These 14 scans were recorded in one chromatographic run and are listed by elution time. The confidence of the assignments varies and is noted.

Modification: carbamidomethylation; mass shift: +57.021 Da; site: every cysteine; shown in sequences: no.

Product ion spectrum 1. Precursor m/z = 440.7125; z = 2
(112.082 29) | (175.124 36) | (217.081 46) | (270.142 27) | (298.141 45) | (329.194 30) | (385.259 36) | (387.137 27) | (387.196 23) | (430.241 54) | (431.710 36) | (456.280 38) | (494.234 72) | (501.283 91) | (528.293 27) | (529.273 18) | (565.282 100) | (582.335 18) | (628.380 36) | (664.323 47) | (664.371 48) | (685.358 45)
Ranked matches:
1. DTVATAM(ox)R - 90%
Calculated mass: 879.4120 Da | Bonds covered: 4 of 7 | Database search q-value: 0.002 | Residues the ladder does not order: D1-T2, T5-M7
Annotated peaks: 175.124 is y1, 494.234 is y4, 565.282 is y5, 664.323 is y6, 217.081 is b2, 387.196 is b4, 329.194 is y3-CH4SO, 430.241 is y4-CH4SO, 501.283 is y5-CH4SO, 298.141 is b3-H2O, 431.710 is p-H2O²⁺

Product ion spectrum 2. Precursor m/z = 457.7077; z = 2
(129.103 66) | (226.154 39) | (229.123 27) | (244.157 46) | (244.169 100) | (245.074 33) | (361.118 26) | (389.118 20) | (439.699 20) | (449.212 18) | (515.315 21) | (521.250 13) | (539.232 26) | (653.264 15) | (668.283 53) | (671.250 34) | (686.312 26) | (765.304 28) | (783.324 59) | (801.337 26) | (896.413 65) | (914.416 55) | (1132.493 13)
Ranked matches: none found

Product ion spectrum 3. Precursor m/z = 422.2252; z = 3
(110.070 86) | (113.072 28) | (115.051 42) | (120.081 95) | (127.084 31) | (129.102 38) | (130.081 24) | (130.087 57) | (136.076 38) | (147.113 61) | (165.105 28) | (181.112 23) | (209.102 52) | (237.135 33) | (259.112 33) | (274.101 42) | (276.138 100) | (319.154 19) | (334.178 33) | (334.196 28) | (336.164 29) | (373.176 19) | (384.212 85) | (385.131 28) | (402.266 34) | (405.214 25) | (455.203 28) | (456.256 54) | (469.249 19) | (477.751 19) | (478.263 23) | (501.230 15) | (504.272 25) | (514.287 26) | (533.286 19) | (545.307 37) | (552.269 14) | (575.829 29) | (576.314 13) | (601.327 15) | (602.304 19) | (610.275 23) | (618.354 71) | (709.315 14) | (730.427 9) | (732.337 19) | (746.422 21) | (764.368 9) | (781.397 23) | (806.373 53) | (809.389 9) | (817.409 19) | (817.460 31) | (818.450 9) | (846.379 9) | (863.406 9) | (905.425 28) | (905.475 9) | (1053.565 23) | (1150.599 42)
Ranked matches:
1. GGPVHAQSEGVVK - 95%
Calculated mass: 1263.6571 Da | Bonds covered: 8 of 12 | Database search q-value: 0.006 | Residues the ladder does not order: S8-E9, G10-V12
Annotated peaks: 147.113 is y1, 402.266 is y4, 618.354 is y6, 746.422 is y7, 817.460 is y8, 477.751 is y9²⁺, 1053.565 is y10, 1150.599 is y11, 575.829 is y11²⁺, 384.212 is y11³⁺, 115.051 is b2, 863.406 is b9, 129.102 is y1-H2O, 130.087 is y1-NH3, 514.287 is y5-NH3, 601.327 is y6-NH3, 469.249 is y9-NH3²⁺, 846.379 is b9-NH3, 501.230 is b11-H2O²⁺, 274.101 is internal SEG, 373.176 is internal SEGV, 533.286 is internal PVHAQ, 110.070 is imm(H), 818.450 is y8+i

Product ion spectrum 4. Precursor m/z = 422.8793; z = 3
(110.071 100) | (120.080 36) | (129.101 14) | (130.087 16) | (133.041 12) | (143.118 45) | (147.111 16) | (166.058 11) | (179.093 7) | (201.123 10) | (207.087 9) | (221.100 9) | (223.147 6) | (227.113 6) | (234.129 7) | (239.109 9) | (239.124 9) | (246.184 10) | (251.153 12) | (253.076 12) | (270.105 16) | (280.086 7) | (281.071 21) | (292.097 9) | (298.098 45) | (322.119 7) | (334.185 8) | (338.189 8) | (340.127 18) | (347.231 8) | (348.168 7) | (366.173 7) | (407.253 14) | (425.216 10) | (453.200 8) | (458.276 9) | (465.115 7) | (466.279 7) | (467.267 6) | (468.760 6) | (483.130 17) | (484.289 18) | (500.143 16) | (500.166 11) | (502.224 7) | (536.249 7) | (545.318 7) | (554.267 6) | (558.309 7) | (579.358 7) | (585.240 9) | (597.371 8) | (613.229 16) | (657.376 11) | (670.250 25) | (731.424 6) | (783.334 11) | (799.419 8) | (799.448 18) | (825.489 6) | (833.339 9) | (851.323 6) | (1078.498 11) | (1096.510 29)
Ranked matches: unidentified

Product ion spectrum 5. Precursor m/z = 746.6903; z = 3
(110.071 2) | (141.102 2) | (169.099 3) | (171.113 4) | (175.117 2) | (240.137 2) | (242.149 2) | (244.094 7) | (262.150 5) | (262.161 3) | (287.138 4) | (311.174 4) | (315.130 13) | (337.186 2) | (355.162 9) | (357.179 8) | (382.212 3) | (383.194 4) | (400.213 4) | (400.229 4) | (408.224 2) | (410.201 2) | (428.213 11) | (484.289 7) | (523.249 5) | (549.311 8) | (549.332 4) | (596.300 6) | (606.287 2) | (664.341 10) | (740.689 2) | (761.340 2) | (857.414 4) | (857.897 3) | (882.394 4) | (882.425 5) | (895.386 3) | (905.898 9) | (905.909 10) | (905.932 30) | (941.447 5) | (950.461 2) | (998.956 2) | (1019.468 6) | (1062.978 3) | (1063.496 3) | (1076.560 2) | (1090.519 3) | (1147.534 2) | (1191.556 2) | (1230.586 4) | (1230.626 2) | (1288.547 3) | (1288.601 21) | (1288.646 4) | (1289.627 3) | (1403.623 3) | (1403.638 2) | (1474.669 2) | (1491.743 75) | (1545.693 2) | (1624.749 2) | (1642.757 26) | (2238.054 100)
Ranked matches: not identified

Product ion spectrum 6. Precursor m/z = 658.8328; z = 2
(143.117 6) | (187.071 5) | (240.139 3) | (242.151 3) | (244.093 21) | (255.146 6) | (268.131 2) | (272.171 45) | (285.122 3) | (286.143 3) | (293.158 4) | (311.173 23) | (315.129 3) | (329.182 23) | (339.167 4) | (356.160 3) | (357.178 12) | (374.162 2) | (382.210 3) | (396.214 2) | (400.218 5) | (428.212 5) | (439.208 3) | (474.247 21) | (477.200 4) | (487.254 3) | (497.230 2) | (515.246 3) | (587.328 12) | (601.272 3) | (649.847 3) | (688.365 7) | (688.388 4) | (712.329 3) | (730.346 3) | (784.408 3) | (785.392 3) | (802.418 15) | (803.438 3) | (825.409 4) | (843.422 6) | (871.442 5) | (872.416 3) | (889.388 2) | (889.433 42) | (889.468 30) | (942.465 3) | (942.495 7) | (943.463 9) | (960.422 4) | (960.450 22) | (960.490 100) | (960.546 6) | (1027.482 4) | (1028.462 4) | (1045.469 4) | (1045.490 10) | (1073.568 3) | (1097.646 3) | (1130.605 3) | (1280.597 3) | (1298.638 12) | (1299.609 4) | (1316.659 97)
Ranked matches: no confident match

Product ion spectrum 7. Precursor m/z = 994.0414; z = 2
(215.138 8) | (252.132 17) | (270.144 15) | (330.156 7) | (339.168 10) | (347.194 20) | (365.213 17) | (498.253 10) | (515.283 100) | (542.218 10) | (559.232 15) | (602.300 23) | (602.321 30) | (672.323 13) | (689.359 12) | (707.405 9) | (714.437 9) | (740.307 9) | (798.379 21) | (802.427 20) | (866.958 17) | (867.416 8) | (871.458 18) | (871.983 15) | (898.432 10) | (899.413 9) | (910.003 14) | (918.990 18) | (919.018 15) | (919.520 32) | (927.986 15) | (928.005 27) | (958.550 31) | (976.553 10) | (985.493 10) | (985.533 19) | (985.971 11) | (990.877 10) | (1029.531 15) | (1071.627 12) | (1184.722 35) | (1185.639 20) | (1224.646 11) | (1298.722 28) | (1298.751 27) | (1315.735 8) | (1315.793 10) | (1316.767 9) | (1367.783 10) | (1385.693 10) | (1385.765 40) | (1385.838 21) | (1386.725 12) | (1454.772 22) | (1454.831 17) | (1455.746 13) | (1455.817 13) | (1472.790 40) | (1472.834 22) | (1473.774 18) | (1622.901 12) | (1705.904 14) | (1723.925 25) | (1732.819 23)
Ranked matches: not identified

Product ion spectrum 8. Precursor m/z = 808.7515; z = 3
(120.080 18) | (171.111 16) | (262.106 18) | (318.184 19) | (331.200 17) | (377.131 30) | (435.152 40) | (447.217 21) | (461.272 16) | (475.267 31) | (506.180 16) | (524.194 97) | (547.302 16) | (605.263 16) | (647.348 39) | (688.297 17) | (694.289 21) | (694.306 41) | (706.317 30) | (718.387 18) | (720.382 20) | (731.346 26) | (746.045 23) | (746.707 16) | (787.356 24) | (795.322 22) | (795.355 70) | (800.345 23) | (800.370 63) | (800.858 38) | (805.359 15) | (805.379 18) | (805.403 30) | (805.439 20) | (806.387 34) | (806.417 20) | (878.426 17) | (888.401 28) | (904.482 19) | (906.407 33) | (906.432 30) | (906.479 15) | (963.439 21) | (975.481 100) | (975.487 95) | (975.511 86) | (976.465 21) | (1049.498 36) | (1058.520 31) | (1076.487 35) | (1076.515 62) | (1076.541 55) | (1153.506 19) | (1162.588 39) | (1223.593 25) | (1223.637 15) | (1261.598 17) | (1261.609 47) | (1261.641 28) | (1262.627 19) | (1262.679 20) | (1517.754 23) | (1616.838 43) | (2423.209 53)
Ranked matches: no reliable match
Seems to contain ions of: VTFIVDPNNEIQFVSATAGSVGR (3+), giving 461.272 is b4, 475.267 is y5, 647.348 is y7, 718.387 is y8, 904.482 is y10, 1517.754 is b13, 1616.838 is b14

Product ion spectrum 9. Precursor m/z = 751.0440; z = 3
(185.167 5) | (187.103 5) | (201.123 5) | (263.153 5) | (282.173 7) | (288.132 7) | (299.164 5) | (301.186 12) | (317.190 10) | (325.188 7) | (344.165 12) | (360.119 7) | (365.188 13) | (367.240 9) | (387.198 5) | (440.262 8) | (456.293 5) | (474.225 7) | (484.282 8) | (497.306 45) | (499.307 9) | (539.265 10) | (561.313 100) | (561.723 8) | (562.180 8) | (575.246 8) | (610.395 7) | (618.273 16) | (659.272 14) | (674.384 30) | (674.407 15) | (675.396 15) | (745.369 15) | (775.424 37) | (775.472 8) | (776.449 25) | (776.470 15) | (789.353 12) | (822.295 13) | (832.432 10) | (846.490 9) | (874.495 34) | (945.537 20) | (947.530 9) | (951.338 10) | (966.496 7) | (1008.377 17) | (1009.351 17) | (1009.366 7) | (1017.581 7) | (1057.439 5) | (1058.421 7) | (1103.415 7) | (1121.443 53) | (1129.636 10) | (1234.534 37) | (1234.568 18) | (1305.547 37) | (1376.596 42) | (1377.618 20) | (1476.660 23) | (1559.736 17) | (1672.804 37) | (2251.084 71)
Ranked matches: unknown

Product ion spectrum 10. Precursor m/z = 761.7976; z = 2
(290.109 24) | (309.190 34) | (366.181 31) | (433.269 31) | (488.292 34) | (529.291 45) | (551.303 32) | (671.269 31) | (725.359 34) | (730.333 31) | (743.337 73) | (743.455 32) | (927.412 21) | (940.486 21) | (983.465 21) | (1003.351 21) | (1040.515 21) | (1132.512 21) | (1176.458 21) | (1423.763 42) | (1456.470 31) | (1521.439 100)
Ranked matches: no confident match

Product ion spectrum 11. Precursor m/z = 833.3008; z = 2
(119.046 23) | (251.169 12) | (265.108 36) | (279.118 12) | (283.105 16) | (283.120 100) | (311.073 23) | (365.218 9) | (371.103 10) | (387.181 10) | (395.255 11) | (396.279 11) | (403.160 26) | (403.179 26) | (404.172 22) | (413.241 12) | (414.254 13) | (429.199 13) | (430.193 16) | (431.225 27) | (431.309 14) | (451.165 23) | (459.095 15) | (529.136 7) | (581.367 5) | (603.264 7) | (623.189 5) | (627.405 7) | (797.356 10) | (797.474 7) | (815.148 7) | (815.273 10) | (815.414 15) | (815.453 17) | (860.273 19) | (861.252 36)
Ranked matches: no reliable match

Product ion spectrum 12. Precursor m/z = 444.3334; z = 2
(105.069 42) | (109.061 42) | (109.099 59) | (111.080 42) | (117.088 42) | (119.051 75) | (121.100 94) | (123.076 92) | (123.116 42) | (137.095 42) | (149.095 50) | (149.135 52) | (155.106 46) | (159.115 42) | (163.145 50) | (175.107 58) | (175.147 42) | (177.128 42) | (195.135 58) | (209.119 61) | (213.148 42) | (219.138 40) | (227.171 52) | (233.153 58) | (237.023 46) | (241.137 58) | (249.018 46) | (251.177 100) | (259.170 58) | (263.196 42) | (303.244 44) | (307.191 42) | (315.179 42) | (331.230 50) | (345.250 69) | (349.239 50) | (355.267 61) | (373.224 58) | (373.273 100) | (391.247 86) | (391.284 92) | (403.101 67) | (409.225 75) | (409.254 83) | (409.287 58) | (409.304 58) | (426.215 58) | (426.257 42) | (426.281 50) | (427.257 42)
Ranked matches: no peptide assigned

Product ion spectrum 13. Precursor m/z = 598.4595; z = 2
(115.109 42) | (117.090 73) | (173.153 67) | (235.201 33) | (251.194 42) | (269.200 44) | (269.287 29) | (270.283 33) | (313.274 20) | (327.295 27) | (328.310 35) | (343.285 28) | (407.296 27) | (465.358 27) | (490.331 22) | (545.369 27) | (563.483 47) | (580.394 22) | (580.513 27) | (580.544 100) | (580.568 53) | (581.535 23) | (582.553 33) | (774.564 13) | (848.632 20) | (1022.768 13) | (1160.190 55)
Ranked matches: none found

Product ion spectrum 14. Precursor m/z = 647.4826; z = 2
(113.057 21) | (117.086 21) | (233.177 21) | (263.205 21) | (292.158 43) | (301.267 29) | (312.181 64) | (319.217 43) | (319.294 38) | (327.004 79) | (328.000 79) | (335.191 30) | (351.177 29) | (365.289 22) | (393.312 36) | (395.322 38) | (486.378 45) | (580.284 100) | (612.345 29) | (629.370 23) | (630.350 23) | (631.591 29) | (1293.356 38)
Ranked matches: no reliable match

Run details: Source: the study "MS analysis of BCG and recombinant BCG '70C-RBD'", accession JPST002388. Sample details: organism: Mycobacterium bovis BCG; medium: Sauton medium; extract: SDS-PAGE gel band, in-gel trypsin digest. Protein cleavage by trypsin. Which instrument? TripleTOF 5600.